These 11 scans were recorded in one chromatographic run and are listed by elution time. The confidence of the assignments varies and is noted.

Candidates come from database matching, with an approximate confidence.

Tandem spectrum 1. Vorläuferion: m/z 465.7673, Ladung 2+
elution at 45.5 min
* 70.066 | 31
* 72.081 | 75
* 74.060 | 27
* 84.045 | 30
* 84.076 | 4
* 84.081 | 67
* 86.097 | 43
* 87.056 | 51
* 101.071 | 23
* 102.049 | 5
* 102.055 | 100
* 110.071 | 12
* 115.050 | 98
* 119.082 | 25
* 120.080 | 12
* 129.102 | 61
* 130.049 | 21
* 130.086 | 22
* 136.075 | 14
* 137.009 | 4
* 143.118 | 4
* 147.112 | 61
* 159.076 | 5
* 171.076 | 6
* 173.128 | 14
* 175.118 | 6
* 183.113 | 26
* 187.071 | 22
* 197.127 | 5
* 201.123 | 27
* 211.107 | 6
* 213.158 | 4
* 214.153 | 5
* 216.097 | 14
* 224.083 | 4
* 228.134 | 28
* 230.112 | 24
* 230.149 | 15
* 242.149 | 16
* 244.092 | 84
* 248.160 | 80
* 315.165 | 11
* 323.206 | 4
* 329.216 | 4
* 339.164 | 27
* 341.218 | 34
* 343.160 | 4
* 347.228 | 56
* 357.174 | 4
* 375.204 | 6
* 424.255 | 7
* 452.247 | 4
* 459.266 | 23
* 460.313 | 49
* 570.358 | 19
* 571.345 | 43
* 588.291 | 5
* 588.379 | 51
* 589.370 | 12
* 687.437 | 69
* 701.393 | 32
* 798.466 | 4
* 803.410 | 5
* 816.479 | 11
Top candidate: GGQ[Deamidated]VQIVTK (99%)
Annotated peaks: immonium V = 72.081 | immonium T = 74.060 | immonium Q-NH3 = 84.045 | immonium K-NH3 = 84.081 | immonium L/I = 86.097 | a2 = 87.056 | immonium Q = 101.071 | b2 = 115.050 | y1-H2O = 129.102 | y1-NH3 = 130.086 | y1 = 147.112 | int GQ[Deamidated]-CO = 159.076 | int VT-CO = 173.128 | int VT-H2O = 183.113 | int GQ[Deamidated] = 187.071 | int VT = 201.123 | int IV = 213.158 | int QI-CO = 214.153 | a3 = 216.097 | int VQ = 228.134 | y2-H2O = 230.149 | int QI = 242.149 | b3 = 244.092 | y2 = 248.160 | a4 = 315.165 | y3-H2O = 329.216 | int VQI = 341.218 | b4 = 343.160 | y3 = 347.228 | int Q[Deamidated]VQ = 357.174 | y4 = 460.313 | y5-H2O = 570.358 | y5-NH3 = 571.345 | y6 = 687.437 | y7-H2O = 798.466 | y7 = 816.479

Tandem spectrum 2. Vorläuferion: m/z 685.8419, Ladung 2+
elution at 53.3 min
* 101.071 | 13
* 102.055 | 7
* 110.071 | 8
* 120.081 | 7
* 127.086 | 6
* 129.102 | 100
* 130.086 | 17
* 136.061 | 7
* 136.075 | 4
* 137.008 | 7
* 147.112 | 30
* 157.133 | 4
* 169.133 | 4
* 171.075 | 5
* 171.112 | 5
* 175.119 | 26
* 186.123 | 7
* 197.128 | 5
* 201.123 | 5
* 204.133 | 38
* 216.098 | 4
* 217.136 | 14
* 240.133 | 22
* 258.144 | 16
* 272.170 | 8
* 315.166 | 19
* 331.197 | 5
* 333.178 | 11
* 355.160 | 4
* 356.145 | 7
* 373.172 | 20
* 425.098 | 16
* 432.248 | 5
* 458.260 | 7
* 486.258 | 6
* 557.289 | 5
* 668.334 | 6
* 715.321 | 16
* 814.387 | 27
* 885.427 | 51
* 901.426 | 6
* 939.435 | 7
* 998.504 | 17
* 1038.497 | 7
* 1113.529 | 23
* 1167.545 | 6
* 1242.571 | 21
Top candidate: KEDIAVN[Ammonia-loss]GEVEGK (70%)
Annotated peaks: immonium E = 102.055 | y1-H2O = 129.102 | y1-NH3 = 130.086 | y1 = 147.112 | int AV = 171.112 | y2-H2O = 186.123 | y2 = 204.133 | b2-H2O = 240.133 | b2 = 258.144 | y3-H2O = 315.166 | y3 = 333.178 | b3-H2O = 355.160 | b3-NH3 = 356.145 | b3 = 373.172 | y4 = 432.248 | a4 = 458.260 | b4 = 486.258 | b5 = 557.289 | y7 = 715.321 | y8 = 814.387 | y9 = 885.427 | b9 = 939.435 | y10 = 998.504 | b10 = 1038.497 | y11 = 1113.529 | b11 = 1167.545 | y12 = 1242.571

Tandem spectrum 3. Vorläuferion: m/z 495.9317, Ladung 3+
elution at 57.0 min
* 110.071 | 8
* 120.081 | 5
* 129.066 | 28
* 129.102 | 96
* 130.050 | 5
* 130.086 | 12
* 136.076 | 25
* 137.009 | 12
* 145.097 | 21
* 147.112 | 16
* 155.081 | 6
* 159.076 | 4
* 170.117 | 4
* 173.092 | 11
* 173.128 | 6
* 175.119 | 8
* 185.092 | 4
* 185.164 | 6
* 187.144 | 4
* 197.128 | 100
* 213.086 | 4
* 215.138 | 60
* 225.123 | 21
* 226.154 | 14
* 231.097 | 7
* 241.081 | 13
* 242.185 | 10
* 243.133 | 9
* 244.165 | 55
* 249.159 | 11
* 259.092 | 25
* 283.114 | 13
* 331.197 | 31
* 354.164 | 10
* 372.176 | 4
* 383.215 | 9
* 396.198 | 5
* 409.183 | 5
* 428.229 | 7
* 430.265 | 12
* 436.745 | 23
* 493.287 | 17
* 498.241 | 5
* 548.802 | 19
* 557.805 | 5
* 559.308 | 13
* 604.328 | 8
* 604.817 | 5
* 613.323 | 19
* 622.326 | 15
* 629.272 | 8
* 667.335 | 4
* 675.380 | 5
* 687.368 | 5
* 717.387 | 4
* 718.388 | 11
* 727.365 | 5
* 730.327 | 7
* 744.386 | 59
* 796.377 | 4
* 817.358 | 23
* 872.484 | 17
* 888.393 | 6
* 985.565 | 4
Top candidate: Q[Deamidated]IEELKGQEVSPK (98%)
Annotated peaks: y1-H2O = 129.102 | y1-NH3 = 130.086 | y1 = 147.112 | int SP = 185.092 | a2 = 215.138 | b2-H2O = 225.123 | y2-H2O = 226.154 | int EE-CO = 231.097 | int EE-H2O = 241.081 | int LK = 242.185 | b2 = 243.133 | y2 = 244.165 | int EE = 259.092 | y3 = 331.197 | b3-H2O = 354.164 | b3 = 372.176 | y8-NH3++ = 428.229 | y4 = 430.265 | y8++ = 436.745 | y9++ = 493.287 | y10-H2O++ = 548.802 | y10++ = 557.805 | y5 = 559.308 | y11-H2O++ = 613.323 | y11++ = 622.326 | y6 = 687.368 | y7-NH3 = 727.365 | y7 = 744.386 | y8 = 872.484 | y9 = 985.565

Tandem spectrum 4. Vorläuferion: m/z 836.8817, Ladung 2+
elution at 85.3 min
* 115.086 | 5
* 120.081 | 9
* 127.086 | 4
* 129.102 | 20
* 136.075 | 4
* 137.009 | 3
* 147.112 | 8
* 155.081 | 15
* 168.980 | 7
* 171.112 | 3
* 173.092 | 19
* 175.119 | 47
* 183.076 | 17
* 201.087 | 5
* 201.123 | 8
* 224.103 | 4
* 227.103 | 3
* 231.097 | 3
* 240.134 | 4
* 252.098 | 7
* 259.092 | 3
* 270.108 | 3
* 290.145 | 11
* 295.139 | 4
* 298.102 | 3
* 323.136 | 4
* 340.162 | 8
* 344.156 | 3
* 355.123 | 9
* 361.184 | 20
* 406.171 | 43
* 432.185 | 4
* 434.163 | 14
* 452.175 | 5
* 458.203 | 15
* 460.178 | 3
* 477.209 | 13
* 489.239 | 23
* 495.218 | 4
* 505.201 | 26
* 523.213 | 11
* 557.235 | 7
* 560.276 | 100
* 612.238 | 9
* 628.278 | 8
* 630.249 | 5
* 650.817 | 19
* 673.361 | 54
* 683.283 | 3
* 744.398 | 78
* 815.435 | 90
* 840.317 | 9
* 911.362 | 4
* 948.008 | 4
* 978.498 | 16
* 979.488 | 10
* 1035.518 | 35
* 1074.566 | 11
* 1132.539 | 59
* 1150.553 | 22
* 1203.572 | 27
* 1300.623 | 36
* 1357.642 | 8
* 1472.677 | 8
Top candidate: EAN[Ammonia-loss]GPADGYAAIAQADR (75%)
Annotated peaks: int GP-CO = 127.086 | immonium Y = 136.075 | int GP = 155.081 | a2 = 173.092 | y1 = 175.119 | b2-H2O = 183.076 | b2 = 201.087 | int N[Ammonia-loss]GP = 252.098 | a3 = 270.108 | y2 = 290.145 | b3 = 298.102 | int AN[Ammonia-loss]GP = 323.136 | y3-NH3 = 344.156 | b4 = 355.123 | y3 = 361.184 | b5-H2O = 434.163 | b5 = 452.175 | y4 = 489.239 | a6 = 495.218 | b6-H2O = 505.201 | b6 = 523.213 | y5 = 560.276 | y13-H2O++ = 650.817 | y6 = 673.361 | y7 = 744.398 | y8 = 815.435 | b9-H2O = 840.317 | y9 = 978.498 | y10 = 1035.518 | y11-H2O = 1132.539 | y11 = 1150.553 | y12-H2O = 1203.572 | y13-H2O = 1300.623 | y14-H2O = 1357.642 | y15 = 1472.677

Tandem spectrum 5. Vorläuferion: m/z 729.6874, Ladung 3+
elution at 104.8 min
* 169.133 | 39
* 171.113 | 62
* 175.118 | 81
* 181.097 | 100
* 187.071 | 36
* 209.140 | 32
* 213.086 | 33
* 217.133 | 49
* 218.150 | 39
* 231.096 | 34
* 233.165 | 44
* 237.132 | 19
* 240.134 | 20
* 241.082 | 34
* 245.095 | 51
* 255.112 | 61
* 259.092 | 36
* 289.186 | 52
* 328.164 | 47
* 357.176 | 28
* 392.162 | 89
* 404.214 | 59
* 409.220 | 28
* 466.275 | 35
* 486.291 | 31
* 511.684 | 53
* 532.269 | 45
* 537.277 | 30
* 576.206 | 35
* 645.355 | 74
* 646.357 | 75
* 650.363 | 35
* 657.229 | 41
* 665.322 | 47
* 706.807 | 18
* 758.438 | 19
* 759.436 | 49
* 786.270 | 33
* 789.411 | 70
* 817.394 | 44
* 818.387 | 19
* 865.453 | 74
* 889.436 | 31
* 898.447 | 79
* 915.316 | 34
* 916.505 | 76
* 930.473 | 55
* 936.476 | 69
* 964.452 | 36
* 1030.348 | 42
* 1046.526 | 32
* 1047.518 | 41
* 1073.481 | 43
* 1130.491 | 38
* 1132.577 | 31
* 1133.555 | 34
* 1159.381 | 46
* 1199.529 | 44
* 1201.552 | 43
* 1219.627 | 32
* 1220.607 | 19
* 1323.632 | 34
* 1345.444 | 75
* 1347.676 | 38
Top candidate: M[Oxidation]PFPVN[Deamidated]HGASSEGTLLQDAAK (65%) / M[Oxidation]PFPVNHGASSEGTLLQDAAK isolated at M+1 (15%) / MP[Oxidation]FPVN[Deamidated]HGASSEGTLLQDAAK (10%)
Annotated peaks (top candidate): b2-CH4SO = 181.097 | y2 = 218.150 | b2 = 245.095 | y3 = 289.186 | b3-CH4SO = 328.164 | int LQD = 357.176 | b3 = 392.162 | y4 = 404.214 | y5 = 532.269 | y6 = 645.355 | y7 = 758.438 | y18-H2O++ = 889.436 | y18++ = 898.447 | y9 = 916.505 | y11 = 1132.577 | y12 = 1219.627 | y14 = 1347.676

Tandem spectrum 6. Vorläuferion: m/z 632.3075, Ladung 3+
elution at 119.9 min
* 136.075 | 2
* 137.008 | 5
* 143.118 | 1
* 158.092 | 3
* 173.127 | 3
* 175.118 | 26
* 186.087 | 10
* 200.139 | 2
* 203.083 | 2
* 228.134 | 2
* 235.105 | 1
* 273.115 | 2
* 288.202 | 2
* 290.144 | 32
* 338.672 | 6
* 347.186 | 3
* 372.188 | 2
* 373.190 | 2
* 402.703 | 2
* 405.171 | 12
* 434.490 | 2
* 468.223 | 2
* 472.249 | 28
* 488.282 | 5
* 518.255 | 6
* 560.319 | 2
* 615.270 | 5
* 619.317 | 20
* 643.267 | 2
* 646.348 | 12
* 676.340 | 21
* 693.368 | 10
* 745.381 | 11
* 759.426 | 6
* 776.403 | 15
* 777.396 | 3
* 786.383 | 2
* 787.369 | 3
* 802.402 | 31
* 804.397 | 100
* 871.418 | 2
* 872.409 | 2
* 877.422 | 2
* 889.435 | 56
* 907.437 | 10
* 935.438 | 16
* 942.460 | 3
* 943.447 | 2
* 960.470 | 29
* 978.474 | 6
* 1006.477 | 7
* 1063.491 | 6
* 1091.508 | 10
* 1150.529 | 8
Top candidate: unidentified

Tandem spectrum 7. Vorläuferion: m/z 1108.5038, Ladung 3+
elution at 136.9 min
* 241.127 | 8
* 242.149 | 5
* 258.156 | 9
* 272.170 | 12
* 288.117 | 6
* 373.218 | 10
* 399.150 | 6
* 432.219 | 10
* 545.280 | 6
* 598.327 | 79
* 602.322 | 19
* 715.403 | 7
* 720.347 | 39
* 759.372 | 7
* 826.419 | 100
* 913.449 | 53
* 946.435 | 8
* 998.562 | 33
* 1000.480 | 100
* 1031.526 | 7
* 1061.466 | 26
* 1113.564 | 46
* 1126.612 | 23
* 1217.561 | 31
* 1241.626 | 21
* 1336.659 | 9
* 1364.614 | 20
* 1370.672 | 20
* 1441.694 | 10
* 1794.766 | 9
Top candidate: TRPSMFPEDGVFADEDSAEQLSSPMPGATPR isolated at M+1 (99%)
Annotated peaks: b2-NH3 = 241.127 | int QL = 242.149 | b2 = 258.156 | y2 = 272.170 | int SAE = 288.117 | y3 = 373.218 | int PEDG = 399.150 | y6 = 598.327 | b6 = 720.347 | y8 = 826.419 | y9 = 913.449 | b8 = 946.435 | y10 = 1000.480 | b9 = 1061.466 | y11 = 1113.564 | b11 = 1217.561 | y12 = 1241.626 | b12 = 1364.614 | y13 = 1370.672 | y14 = 1441.694 | b16 = 1794.766

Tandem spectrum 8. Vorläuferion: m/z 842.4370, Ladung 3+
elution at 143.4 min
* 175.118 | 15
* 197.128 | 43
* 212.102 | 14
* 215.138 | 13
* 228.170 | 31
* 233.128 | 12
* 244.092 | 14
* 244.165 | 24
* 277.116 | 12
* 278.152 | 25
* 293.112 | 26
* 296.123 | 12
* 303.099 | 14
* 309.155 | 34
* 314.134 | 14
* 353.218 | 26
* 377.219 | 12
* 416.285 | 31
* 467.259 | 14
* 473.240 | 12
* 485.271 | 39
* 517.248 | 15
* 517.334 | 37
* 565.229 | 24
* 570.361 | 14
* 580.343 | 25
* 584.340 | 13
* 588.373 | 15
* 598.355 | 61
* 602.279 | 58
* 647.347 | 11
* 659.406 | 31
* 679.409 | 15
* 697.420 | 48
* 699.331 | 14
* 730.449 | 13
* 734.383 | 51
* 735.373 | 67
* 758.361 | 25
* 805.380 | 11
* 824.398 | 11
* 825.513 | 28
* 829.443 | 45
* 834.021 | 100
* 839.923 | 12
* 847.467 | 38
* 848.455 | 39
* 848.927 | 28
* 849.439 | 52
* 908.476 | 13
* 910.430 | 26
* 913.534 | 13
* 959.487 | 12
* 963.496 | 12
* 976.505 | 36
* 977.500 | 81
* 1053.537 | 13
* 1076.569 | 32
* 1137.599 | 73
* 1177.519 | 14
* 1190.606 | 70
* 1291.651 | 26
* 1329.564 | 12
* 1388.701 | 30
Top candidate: VKPVFEEPPNPTN[Deamidated]VEISLQQMK (25%) / VKPVFEEPPNPTNVEISLQ[Deamidated]QMK (15%) / VKPVFEEPPNPTNVEISLQQ[Deamidated]MK (15%)
The fragments leave the site open.
Annotated peaks (top candidate): b2 = 228.170 | y2 = 278.152 | int PTN[Deamidated]-H2O = 296.123 | int PPN = 309.155 | int PTN[Deamidated] = 314.134 | int PVFE = 473.240 | int PVFEE = 602.279 | y5 = 647.347 | int PVFEEP = 699.331 | y6 = 734.383 | b7 = 829.443 | b15++ = 839.923 | y7 = 847.467 | y15++ = 848.927 | b8-H2O = 908.476 | y8-NH3 = 959.487 | y8 = 976.505 | b10 = 1137.599 | y10 = 1190.606 | y11 = 1291.651 | y12 = 1388.701

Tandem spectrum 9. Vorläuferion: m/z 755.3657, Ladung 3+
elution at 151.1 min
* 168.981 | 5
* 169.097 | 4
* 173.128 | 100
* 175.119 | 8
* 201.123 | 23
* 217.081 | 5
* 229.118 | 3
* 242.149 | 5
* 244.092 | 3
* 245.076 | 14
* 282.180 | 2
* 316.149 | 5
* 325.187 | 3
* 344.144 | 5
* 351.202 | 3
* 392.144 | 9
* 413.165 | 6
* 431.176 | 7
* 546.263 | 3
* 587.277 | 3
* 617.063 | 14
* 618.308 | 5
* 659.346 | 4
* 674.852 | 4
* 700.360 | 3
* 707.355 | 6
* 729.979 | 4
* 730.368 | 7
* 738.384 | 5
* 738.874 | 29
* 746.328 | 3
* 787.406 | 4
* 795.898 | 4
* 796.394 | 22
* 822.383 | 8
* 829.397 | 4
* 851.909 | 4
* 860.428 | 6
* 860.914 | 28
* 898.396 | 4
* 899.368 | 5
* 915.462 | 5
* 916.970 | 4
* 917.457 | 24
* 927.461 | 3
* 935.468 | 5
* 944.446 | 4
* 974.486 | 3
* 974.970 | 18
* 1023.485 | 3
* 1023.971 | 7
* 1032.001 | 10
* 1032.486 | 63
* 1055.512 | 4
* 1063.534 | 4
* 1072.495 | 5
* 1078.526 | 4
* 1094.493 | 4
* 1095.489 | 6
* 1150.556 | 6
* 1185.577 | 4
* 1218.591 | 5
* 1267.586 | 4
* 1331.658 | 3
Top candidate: SIDDLEDQLYQQLEQ[Deamidated]NRR (45%) / SIDDLEDQLYQQ[Deamidated]LEQNRR (25%) / SIDDLEDQLYQQLEQN[Deamidated]RR (25%)
The fragments leave the site open.
Annotated peaks (top candidate): a2 = 173.128 | y1 = 175.119 | b2 = 201.123 | int ED-CO = 217.081 | int ID = 229.118 | int QL = 242.149 | int DQ = 244.092 | int ED = 245.076 | b3 = 316.149 | int IDD = 344.144 | b4-H2O = 413.165 | b4 = 431.176 | y9++ = 618.308 | y10++ = 674.852 | y11-NH3++ = 730.368 | y11++ = 738.874 | y12++ = 796.394 | y13-H2O++ = 851.909 | y13++ = 860.914 | b8-NH3 = 899.368 | y14++ = 917.457 | y7-NH3 = 927.461 | y15++ = 974.970 | y16-H2O++ = 1023.485 | y16-NH3++ = 1023.971 | y16++ = 1032.486 | y8-NH3 = 1055.512 | y9-NH3 = 1218.591 | y10-NH3 = 1331.658

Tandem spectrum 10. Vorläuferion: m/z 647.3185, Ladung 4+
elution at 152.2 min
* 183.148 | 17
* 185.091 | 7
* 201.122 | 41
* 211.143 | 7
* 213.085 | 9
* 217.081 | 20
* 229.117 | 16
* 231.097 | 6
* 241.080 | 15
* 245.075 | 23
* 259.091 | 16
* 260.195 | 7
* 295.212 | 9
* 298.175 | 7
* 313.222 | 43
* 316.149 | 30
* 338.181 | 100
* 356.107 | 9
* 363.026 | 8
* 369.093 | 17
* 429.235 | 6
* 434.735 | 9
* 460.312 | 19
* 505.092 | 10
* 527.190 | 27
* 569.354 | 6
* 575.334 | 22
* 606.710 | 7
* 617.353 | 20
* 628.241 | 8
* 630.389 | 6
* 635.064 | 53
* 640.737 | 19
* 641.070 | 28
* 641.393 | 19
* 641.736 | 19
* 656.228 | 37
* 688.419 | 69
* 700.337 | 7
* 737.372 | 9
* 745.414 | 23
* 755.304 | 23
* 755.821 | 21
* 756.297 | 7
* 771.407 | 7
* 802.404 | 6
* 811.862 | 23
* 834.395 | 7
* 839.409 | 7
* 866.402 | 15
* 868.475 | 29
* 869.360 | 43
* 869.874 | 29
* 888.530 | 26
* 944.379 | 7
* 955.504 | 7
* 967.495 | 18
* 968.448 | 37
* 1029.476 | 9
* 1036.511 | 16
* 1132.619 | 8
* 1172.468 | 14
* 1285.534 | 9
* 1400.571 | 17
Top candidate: KAIPPGCGDEVEEEDESILDTVIK (90%)
Annotated peaks: y2 = 260.195 | b3-H2O = 295.212 | b3 = 313.222 | int DTV = 316.149 | int SILD = 429.235 | y4 = 460.312 | int PPGCGD = 527.190 | y5 = 575.334 | y6 = 688.419 | b9 = 839.409 | y8 = 888.530 | b10 = 968.448 | y10 = 1132.619

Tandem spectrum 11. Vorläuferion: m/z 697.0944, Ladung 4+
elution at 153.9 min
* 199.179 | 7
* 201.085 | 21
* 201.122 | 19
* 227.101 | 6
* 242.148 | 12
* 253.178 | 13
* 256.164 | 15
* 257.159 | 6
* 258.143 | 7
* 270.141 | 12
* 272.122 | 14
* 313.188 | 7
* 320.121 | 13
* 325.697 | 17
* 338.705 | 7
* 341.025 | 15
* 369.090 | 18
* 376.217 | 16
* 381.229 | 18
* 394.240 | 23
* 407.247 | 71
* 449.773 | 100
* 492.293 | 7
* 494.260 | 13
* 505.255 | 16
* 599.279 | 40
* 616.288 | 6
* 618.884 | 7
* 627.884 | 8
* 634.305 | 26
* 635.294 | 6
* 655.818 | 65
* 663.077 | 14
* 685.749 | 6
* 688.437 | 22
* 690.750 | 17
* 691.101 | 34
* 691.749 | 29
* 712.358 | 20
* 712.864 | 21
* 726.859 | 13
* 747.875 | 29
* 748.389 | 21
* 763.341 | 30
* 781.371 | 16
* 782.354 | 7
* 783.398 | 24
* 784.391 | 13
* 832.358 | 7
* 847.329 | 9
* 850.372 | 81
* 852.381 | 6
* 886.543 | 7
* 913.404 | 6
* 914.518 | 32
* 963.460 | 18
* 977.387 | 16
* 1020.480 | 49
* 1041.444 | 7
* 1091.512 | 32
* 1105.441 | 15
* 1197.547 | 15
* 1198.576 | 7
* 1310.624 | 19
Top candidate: VDKHPDSTTLCLIAAEAGLSEEETQK (99%)
Annotated peaks: int AGL = 242.148 | int IAA = 256.164 | y2-H2O = 257.159 | y2-NH3 = 258.143 | int AAE = 272.122 | y3 = 376.217 | y4 = 505.255 | b11++ = 599.279 | y5-H2O = 616.288 | y5 = 634.305 | b12++ = 655.818 | b13++ = 712.358 | b13++ 13C = 712.864 | b14++ = 747.875 | y6 = 763.341 | b15++ = 783.398 | y7-H2O = 832.358 | y7 = 850.372 | y8 = 963.460 | y9 = 1020.480 | y10 = 1091.512 | b11 = 1197.547 | b12 = 1310.624

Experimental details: The study's record names Macaca mulatta and Rattus norvegicus. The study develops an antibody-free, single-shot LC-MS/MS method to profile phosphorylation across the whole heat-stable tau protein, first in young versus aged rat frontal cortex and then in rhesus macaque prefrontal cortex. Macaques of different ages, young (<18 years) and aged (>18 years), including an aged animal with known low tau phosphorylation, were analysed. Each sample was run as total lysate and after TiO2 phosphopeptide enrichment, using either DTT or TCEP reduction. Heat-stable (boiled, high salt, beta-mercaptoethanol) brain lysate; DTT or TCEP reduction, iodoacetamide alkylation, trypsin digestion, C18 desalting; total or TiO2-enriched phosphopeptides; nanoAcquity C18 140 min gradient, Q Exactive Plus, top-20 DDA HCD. The sample: material: dorsolateral prefrontal cortex; time: 15.5 years of age; age group: young; extract: heat-stable fraction, total lysate (unenriched). Peptides were generated by digestion with trypsin.